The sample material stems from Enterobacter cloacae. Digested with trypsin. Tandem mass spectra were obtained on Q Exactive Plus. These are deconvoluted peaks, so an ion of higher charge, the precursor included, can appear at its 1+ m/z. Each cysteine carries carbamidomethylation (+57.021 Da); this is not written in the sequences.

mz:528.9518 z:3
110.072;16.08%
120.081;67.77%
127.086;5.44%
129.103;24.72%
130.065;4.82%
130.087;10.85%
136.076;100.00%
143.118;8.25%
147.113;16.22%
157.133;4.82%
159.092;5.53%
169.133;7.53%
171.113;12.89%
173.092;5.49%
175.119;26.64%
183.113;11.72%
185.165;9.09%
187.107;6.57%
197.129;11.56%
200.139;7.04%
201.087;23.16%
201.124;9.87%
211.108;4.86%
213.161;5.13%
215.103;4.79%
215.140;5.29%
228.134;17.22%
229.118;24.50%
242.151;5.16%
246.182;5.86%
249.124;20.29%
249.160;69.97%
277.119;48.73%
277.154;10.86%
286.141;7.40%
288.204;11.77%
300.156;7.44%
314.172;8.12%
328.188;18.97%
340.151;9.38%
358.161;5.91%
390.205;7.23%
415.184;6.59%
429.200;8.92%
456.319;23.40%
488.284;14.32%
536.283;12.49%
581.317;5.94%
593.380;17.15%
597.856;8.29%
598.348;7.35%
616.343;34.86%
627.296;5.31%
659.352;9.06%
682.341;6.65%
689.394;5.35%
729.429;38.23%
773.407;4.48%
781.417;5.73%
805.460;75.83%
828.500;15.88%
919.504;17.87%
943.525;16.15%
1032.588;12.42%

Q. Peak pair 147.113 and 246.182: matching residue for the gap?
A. The residue matching the gap of 99.069 is valine (V), residue mass 99.068.

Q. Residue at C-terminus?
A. Lysine, written K.

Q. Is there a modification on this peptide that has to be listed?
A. None.

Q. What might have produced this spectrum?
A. YIFELNPDHPLVK, probability 99%

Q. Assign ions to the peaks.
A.
110.072,Imm-H
120.081,Imm-F
129.103,y1-H2O
130.087,y1-NH3
136.076,Imm-Y
147.113,y1
185.165,int LV-CO
200.139,int LN-CO
213.161,int LV
228.134,int LN
246.182,y2
249.124,int FE-CO
249.160,a2
277.119,int FE
277.154,b2
390.205,int IFE
456.319,y4
581.317,y10++
593.380,y5
659.352,int PDHPLV
805.460,y7
919.504,y8
1032.588,y9

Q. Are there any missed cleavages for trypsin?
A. None present.

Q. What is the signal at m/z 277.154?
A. The signal at m/z 277.154 is annotated b2: the first 2 residues (YI), charge 1+.